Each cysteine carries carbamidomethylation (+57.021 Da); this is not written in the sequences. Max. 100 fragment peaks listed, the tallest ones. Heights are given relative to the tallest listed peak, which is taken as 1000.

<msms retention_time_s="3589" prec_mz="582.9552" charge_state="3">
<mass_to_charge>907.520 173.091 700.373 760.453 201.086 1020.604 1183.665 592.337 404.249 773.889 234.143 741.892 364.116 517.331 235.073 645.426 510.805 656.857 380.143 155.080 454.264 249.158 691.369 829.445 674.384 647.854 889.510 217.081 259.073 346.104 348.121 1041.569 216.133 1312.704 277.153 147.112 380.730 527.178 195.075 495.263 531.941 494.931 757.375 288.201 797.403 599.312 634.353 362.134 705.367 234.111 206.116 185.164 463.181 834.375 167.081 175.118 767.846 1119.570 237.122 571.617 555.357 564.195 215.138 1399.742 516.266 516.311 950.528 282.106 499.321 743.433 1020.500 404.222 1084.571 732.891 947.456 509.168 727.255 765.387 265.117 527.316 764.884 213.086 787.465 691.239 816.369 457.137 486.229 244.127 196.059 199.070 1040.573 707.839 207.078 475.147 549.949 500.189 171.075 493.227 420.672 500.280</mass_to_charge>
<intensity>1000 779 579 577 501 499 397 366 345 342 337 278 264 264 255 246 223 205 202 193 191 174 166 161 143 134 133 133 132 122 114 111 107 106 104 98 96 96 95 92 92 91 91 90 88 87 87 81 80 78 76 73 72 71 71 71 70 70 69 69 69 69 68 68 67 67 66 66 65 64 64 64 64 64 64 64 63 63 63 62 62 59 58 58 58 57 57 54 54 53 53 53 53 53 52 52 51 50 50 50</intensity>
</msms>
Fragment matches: y8 = 907.520, a2 = 173.091, y12++ = 700.373, y7 = 760.453, b2 = 201.086, y9 = 1020.604, y10 = 1183.665, y10++ = 592.337, y4 = 404.249, y13++ = 773.889, y2 = 234.143, y13-CH4SO++ = 741.892, internal-EM(ox)S = 364.116, y5 = 517.331, internal-M(ox)S = 235.073, y6 = 645.426, y9++ = 510.805, y11++ = 656.857, internal-SEY = 380.143, y8++ = 454.264, internal-YL-CO = 249.158, y12-H2O++ = 691.369, y11-H2O++ = 647.854, y8-H2O = 889.510, internal-SE = 217.081, internal-EM(ox)S-H2O = 346.104, b3 = 348.121, y2-H2O = 216.133, y11 = 1312.704, internal-YL = 277.153, y1 = 147.112, y7++ = 380.730, internal-M(ox)SEY = 527.178, internal-SEY-H2O = 362.134, b5 = 564.195, y12 = 1399.742, y13+++ = 516.266, y5-H2O = 499.321, y7-NH3 = 743.433, b6 = 727.255, y13-H2O++ iso1 = 765.387, y13-H2O++ = 764.884, internal-DK = 244.127, internal-SE-H2O = 199.070, internal-M(ox)S-CO = 207.078, internal-SEYL = 493.227
Candidate: AEM(ox)SEYLFDKLGLSK
Match confidence: 0.99
PTMs: oxidation on M3 | Error: -6.2 ppm | Explained intensity: 72% | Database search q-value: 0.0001 | Neutral mass: 1745.844 Da

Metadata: Proteolysis was carried out with trypsin. Fragmentation: HCD; instrument: Orbitrap Fusion Lumos.